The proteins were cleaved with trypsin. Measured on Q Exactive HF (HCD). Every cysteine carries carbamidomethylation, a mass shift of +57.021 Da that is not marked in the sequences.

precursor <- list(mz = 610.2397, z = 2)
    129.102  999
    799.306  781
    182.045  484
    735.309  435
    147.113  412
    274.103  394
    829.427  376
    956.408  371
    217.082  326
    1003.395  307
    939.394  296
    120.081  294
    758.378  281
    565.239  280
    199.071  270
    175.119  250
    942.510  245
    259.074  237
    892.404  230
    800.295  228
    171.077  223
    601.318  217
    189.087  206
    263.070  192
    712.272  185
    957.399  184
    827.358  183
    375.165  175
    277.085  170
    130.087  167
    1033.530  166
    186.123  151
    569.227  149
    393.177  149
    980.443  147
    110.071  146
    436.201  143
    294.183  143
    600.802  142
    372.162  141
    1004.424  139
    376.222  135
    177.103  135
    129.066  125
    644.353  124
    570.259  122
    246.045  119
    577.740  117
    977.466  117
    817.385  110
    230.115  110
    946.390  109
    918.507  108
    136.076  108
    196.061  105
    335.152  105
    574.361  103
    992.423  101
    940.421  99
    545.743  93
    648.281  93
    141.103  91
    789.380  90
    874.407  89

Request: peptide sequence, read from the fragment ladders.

The precursor appears at m/z 610.2397 with charge 2+; its neutral mass is 1218.465 Da.

The y series is read from the C-terminus and starts from water plus a proton (19.018):
y1 175.119: +156.101 = R
y2 335.152: +160.033 = C(+57.02)
y3 436.201: +101.049 = T
y4 565.239: +129.038 = E
y5 712.272: +147.033 = M(+15.99)
y6 799.306: +87.034 = S
y7 946.390: +147.084 = F
y8 1003.395: +57.005 = G
MH+ minus the last y ion: 216.08 = a gap, perhaps D + T, or E + S

b series read N-terminus first; origin at a proton (1.007):
b2 217.082: +216.075 = a gap, perhaps D + T, or E + S
b3 274.103: +57.021 = G

Partial sequence: (216.075 Da)GFSM(+15.99)ETCR.

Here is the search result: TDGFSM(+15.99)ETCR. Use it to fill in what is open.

216.075 = TD (calculated 216.075)
The whole peptide comes to 1218.465 Da, against 1218.465 measured.

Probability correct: 99%
Fragment matches:
F immonium	120.081
y1	175.119
a2	189.087
b2-H2O	199.071
b2	217.082
b3	274.103
y2	335.152
y3	436.201
y4	565.239
y5-CH4SO	648.281
y5	712.272
y6-CH4SO	735.309
y6	799.306
y8-CH4SO	939.394
y7	946.390
y8	1003.395